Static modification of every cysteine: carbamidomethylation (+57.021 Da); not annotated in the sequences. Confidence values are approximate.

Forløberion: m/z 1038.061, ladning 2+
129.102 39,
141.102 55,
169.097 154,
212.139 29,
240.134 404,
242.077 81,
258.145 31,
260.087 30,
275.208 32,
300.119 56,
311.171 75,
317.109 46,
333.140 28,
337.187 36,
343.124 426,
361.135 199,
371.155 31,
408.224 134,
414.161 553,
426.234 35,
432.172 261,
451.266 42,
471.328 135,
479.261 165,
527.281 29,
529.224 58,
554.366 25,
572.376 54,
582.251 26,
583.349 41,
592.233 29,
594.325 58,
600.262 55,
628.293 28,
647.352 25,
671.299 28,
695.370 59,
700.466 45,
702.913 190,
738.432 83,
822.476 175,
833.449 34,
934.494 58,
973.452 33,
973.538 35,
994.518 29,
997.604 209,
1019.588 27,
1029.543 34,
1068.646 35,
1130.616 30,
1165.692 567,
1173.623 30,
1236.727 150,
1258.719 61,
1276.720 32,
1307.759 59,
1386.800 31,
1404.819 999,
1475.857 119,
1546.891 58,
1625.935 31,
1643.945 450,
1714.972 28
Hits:
* [+43.0058]-SETAPAAPAAPAPAEKTPVKK | 0.99
Mods: carbamylation on the N-terminus
Formula: C91H151N25O30
Theoretical neutral mass: 2074.1059 Da
Intensity explained: 90%
Cleavages seen: 15 of 20
Protein match: Histone H1.4 (H1-4, P10412)
Position in protein: 2-22
Neutral mass: 2074.107 Da
Order not shown by the fragments: S1-E2, P13-E15, P18-V19
Fragment ions: 1404.819 y14; 1165.692 y11; 414.161 b4-H2O; 1643.945 y17; 343.124 b3-H2O; 240.134 int. APA; 432.172 b4; 997.604 y9; 361.135 b3; 702.913 y14²⁺; 822.476 y17²⁺; 479.261 int. PAAPAA; 169.097 int. AP; 1236.727 y12; 471.328 y4; 408.224 int. PAAPA; 1475.857 y15; 738.432 y15²⁺; 242.077 b2-H2O; 311.171 int. APAA; 1307.759 y13; 1546.891 y16; 594.325 int. PAPAEK; 529.224 b5; 141.102 int. AP-CO; 600.262 b6; 572.376 y5; 700.466 y6; 583.349 y11²⁺; 129.102 y1-H2O; 337.187 int. PAAP; 1068.646 y10; 426.234 int. PAEK; 1029.543 precursor-NH3²⁺; 275.208 y2; 258.145 int. EK; 1386.800 y14-H2O; 1625.935 y17-H2O; 260.087 b2; 527.281 int. PAEKT; 671.299 b7; 333.140 a3; 1714.972 y18; 582.251 b6-H2O; 554.366 y5-H2O

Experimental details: The material is from Homo sapiens. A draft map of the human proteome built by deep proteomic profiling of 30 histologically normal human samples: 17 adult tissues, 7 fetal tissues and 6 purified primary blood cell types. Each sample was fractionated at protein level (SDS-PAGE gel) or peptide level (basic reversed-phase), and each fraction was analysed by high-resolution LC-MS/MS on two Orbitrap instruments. Experimental condition: clinical group: histologically normal; time: adult; material: natural killer cells; extract: basic reversed-phase peptide fractionation; method: basic reversed-phase fractionation, LTQ Orbitrap Elite; fraction: 01. Digested with trypsin. The experiment used HCD for fragmentation.